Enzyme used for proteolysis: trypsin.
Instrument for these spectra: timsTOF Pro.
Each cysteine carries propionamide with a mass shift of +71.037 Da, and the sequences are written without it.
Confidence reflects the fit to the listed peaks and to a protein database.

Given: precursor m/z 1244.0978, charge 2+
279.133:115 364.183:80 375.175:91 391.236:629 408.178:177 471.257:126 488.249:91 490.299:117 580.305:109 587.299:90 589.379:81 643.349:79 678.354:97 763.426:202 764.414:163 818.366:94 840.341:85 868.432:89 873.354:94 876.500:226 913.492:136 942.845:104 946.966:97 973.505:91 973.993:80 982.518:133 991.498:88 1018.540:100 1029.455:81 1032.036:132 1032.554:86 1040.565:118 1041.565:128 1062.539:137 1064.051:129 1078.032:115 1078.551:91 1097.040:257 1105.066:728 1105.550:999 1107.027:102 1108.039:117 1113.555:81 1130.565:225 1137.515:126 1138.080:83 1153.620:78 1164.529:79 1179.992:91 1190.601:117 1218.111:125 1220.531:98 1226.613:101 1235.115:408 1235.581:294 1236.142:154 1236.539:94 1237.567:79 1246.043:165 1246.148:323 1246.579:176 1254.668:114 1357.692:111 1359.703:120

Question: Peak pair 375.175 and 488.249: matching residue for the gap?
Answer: Observed 113.074, residue mass 113.084, matched to leucine or isoleucine (L/I).

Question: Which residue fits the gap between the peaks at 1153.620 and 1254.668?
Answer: The gap is 101.048, which matches threonine (T), residue mass 101.048.

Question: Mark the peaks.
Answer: y3 (391.236); y4 (490.299); y5 (589.379); y6 (763.426); y7 (876.500); y9 (1153.620); y10 (1254.668); y19(2+) (1105.550); b3 (375.175); b4 (488.249); b7 (818.366); y19-17(2+) (1097.040); prec-18(2+) (1235.115); prec-17(2+) (1235.581)

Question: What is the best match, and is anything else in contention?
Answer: NYPLNSESDNVTNYICVVPFK (very strong, 99%)

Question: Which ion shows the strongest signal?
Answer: m/z 1105.550, ion y19(2+), the last 19 residues (PLNSESDNVTNYICVVPFK), charge 2+.

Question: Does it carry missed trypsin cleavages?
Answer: Zero missed sites.

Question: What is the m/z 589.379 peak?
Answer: m/z: 589.379 | Ion: y5 | Description: the last 5 residues (VVPFK), charge 1+